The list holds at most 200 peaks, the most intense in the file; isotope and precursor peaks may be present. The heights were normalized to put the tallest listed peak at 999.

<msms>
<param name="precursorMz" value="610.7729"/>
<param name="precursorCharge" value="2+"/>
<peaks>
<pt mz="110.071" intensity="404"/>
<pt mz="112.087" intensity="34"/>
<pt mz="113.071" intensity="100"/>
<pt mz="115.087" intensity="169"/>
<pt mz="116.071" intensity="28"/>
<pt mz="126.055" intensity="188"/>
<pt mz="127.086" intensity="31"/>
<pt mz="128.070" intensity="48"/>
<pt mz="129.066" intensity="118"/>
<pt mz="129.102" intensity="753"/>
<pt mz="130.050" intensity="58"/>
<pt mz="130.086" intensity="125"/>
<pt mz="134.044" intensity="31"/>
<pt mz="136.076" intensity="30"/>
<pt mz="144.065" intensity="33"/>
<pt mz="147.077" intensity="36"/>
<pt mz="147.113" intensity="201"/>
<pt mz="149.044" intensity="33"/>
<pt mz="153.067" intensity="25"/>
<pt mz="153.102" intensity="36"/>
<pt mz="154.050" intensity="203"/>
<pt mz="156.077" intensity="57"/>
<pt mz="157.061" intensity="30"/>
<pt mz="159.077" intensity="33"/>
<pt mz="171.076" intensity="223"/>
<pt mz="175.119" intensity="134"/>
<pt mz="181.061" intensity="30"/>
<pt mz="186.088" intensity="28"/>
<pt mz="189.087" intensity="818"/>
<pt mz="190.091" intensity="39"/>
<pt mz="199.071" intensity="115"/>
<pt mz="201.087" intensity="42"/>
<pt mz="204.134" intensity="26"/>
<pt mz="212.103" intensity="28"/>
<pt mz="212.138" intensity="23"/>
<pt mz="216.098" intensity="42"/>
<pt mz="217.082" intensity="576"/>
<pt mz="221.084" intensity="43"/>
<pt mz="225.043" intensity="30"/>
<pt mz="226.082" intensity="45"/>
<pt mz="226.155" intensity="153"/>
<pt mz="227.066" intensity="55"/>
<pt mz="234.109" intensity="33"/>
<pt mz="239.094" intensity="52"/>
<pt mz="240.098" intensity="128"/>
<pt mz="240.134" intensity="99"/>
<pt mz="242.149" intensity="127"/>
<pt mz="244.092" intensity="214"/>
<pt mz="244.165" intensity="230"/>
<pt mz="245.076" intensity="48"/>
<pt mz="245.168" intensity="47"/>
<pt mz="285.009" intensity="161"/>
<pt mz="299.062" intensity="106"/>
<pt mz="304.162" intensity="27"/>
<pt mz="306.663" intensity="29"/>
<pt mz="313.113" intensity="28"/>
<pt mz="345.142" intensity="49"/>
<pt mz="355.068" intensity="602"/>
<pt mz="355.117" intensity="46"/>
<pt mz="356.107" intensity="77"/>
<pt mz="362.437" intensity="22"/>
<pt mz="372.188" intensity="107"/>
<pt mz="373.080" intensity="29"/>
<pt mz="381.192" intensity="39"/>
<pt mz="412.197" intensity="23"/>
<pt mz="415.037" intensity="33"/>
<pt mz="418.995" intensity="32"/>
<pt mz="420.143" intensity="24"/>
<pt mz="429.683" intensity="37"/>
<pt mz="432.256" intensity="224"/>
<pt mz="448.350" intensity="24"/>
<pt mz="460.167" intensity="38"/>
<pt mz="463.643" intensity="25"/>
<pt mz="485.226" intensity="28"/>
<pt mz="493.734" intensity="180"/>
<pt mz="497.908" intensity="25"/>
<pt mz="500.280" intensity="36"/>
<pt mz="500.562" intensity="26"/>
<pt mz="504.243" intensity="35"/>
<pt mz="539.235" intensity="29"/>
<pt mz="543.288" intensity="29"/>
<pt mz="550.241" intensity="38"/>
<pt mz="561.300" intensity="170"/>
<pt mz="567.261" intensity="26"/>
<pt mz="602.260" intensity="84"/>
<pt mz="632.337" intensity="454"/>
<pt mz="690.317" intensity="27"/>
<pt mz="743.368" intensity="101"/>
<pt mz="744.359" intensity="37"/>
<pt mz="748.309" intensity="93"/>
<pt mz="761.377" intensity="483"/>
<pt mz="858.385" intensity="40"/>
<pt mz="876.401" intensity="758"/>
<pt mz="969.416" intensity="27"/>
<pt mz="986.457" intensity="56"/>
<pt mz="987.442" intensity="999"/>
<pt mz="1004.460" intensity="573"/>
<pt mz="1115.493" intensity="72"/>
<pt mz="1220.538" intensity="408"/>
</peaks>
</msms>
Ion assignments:
112.087 → immonium R-NH3
129.102 → y1-H2O
130.086 → y1-NH3
147.113 → y1
189.087 → a2
190.091 → a2 M+1
199.071 → b2-H2O
201.087 → int EA
216.098 → int QD-CO
217.082 → b2
227.066 → int DE-H2O
244.092 → int QD
245.076 → int DE
345.142 → b3
372.188 → y6-H2O(2+)
381.192 → y6(2+)
432.256 → y3
460.167 → b4
493.734 → y8-H2O(2+)
543.288 → y4-H2O
561.300 → y4
567.261 → y9(2+)
602.260 → parent-NH3(2+)
632.337 → y5
743.368 → y6-H2O
744.359 → y6-NH3
761.377 → y6
858.385 → y7-H2O
876.401 → y7
986.457 → y8-H2O
987.442 → y8-NH3
1004.460 → y8
1115.493 → y9-H2O
1220.538 → parent
Best match: SEQDEAEREK (confidence 0.99)
PTMs: none
Formula: C47H77N15O23
Calculated monoisotopic mass: 1219.5317 Da
Error: -0.3 ppm
Matched intensity: 62%
Bond coverage: 8 of 9
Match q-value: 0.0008

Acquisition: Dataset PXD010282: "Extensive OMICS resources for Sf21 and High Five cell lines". The study covers Spodoptera frugiperda and Trichoplusia ni. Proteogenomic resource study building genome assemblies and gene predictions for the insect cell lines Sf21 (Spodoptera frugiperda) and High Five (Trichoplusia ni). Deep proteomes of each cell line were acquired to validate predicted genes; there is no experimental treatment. The sample: strain: Sf21; material: cells; extract: tryptic peptides, high pH reversed-phase prefractionated; method: MaxQuant Andromeda peak list, HCD FTMS. Enzymatic digestion was performed using trypsin. Fragment m/z values are singly charged equivalents where a charge could be assigned, and as recorded otherwise.